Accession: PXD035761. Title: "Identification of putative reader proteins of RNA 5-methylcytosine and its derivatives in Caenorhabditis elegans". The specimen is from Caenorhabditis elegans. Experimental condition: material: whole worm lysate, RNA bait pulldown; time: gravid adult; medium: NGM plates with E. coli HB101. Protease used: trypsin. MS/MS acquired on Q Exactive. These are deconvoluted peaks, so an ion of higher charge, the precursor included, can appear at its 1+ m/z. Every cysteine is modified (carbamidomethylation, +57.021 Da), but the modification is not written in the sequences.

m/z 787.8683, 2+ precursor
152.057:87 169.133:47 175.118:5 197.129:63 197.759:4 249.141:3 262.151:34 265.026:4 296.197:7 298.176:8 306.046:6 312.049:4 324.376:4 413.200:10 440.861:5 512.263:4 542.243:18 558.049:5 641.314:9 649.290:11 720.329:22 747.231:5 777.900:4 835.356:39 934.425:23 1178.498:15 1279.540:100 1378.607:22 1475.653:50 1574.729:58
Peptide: VPVTDEVDASANDSR
Estimated confidence: confident
Molecular formula: C63H103N19O28
Share of listed intensity explained: 80%
Cleavages seen: 10 of 14
Protein match: EH domain-binding protein 1 (ehbp-1, G5ECW3)
Protein positions: 182-196
Protein's organism: Caenorhabditis elegans
Peaks accounted for: 169.133 is a(2), 175.118 is y(1), 197.129 is b(2), 262.151 is y(2), 296.197 is b(3), 298.176 is PVT internal, 413.200 is PVTD internal, 542.243 is PVTDE internal, 641.314 is b(6), 649.290 is y(6), 720.329 is y(7), 835.356 is y(8), 934.425 is y(9), 1178.498 is y(11), 1279.540 is y(12), 1378.607 is y(13), 1475.653 is y(14), 1574.729 is prec